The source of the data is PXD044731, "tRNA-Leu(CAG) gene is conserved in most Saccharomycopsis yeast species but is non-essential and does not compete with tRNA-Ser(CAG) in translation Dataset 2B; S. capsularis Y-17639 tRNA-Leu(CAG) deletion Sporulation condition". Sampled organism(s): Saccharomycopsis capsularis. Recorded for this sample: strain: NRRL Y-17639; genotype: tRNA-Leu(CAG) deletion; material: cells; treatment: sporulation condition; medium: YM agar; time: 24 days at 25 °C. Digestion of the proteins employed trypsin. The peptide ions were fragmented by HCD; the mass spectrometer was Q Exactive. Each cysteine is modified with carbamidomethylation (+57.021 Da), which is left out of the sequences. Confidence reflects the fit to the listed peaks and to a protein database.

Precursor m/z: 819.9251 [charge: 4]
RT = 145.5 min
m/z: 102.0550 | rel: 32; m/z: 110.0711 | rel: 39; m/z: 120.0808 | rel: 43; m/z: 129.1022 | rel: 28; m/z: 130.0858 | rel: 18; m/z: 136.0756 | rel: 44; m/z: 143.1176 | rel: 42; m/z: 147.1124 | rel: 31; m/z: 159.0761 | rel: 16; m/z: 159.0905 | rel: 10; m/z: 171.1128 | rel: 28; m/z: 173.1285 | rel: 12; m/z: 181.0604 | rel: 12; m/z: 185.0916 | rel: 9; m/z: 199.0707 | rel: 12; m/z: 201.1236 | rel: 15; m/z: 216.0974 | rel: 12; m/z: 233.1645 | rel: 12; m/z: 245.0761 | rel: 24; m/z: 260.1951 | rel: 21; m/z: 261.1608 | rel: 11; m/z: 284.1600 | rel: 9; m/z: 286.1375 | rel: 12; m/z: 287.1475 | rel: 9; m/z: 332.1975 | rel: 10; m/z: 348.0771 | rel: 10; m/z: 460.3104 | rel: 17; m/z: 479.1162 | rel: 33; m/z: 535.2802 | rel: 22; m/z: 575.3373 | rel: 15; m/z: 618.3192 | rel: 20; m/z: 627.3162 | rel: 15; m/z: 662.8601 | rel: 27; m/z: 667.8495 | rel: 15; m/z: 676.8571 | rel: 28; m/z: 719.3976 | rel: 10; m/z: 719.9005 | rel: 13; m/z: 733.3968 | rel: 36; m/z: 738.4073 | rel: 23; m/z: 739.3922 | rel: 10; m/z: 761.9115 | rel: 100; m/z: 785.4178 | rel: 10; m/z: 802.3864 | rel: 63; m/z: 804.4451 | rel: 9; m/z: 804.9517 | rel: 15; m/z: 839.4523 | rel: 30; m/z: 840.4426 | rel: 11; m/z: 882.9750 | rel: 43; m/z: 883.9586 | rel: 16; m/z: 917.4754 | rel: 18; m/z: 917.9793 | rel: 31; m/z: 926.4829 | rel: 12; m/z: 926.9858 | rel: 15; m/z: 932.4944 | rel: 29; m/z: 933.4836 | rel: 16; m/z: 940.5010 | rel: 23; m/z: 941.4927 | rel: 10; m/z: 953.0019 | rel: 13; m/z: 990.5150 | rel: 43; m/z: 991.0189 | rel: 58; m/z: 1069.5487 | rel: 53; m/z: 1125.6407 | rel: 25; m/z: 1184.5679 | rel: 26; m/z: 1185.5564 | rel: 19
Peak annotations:
* 147.11 = y1+ +K
* 260.20 = y2+ +L
* 460.31 = y4+ +SI
* 575.34 = y5+ +N[Deamidated]
* 738.41 = y6+ +Y
* 839.45 = y7+ +T
* 940.50 = y8+ +T
* 1184.57 = y10+ +DE
* 785.42 = b7+
* 932.49 = b8+ +F
* 1069.55 = b9+ +H
* 535.28 = b9++
* 627.32 = b11++ +PS
* 676.86 = b12++ +V
* 733.40 = b13++ +L
* 761.91 = b14++ +G
* 882.98 = b16++ +LE
* 926.48 = b17++ +S
* 990.52 = b19++ +AG
* 129.10 = y1-H2O+
* 130.09 = y1-NH3+
* 287.15 = b2-NH3+
* 618.32 = b11-H2O++
* 667.85 = b12-H2O++
* 917.48 = b17-H2O++
* 917.98 = b17-NH3++
* 953.00 = b18-H2O++
* 143.12 = internal LG-CO
* 159.08 = internal SA
* 171.11 = internal LG
* 173.13 = internal SI-CO
* 185.09 = internal PS
* 201.12 = internal SI
* 216.10 = internal SAG
* 233.16 = internal LF-CO
* 245.08 = internal DE
* 261.16 = internal LF
* 284.16 = internal PSV
* 286.14 = internal GID
* 332.20 = internal ALF
* 102.06 = Imm-E
* 110.07 = Imm-H
* 120.08 = Imm-F
* 136.08 = Imm-Y
* 926.99 = b17++ M+1
* 991.02 = b19++ M+1
Candidate sequences:
1) FRAPEALFHPSVLGLESAGIDETTYN[Deamidated]SILK (confidence 98%)
Mods: deamidation on N26
Chemical formula: C149H230N36O47
Monoisotopic mass: 3275.6714 Da
Precursor error: -0.0 ppm
Matched intensity: 79%
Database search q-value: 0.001
Protein match: Actin (act1, Q9P3W8)
Neutral mass: 3275.671 Da
Order taken from the database: F1-L7, P10-S11, L15-E16, A18-G19, D21-E22, S27-I28